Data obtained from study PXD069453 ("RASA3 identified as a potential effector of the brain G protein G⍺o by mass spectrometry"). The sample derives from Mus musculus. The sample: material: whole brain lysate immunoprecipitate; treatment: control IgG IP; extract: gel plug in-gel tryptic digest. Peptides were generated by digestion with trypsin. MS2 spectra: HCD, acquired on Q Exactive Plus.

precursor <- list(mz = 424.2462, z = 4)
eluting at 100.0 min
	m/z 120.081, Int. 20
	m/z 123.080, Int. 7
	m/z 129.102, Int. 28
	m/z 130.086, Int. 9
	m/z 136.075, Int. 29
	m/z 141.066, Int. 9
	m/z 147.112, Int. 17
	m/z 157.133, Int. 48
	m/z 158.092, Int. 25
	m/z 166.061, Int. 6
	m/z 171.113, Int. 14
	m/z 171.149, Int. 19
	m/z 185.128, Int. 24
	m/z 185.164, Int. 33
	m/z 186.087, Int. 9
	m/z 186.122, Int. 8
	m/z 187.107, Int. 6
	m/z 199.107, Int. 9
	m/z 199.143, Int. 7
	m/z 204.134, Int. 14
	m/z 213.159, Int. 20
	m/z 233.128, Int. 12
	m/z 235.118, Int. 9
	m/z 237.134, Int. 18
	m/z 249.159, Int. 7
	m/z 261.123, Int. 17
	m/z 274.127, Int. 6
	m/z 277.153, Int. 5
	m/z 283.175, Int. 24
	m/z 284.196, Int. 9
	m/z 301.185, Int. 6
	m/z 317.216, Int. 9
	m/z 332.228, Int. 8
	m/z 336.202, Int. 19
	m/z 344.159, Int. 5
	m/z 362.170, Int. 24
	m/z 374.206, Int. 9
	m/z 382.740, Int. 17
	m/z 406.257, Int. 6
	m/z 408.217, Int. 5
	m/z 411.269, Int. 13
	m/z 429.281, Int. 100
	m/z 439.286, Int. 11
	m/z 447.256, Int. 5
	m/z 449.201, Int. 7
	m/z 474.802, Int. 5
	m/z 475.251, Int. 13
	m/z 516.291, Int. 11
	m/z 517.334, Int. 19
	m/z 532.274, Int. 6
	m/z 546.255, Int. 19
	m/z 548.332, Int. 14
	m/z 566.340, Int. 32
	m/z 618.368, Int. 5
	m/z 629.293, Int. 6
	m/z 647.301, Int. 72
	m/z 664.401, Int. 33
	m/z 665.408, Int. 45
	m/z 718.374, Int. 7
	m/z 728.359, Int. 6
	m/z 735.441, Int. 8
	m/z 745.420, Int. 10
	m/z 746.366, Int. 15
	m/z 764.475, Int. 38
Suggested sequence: TPYLGDVAIVVHPGKK
P(correct): 98%
Modifications: none
Formula: C79H128N20O21
Precursor mass error: -0.4 ppm
Organism: Mus musculus
Observed mass: 1692.956 Da
Order not shown by the fragments: T1-P2, G14-K15
Labelled peaks: 129.102 -> y1-H2O; 130.086 -> y1-NH3; 136.075 -> imm Y; 147.112 -> y1; 157.133 -> internal-AI-CO; 171.113 -> a2; 171.149 -> internal-VV-CO; 185.128 -> internal-AI; 185.164 -> internal-IV-CO; 186.122 -> internal-GK; 199.107 -> b2; 199.143 -> internal-VV; 213.159 -> internal-IV; 233.128 -> internal-PY-CO; 235.118 -> internal-HP; 237.134 -> internal-VH; 249.159 -> internal-YL-CO; 261.123 -> internal-PY; 277.153 -> internal-YL; 283.175 -> internal-PGK; 284.196 -> internal-VAI; 332.228 -> y3; 336.202 -> internal-VVH; 344.159 -> b3-H2O; 362.170 -> b3; 374.206 -> internal-PYL; 382.740 -> y7^2; 411.269 -> y4-H2O; 429.281 -> y4; 439.286 -> y8^2; 447.256 -> a4; 449.201 -> internal-YLGD; 474.802 -> y9^2; 475.251 -> b4; 532.274 -> b5; 546.255 -> internal-PYLGD; 566.340 -> y5; 629.293 -> b6-H2O; 647.301 -> b6; 665.408 -> y6; 718.374 -> a7; 728.359 -> b7-H2O; 746.366 -> b7; 764.475 -> y7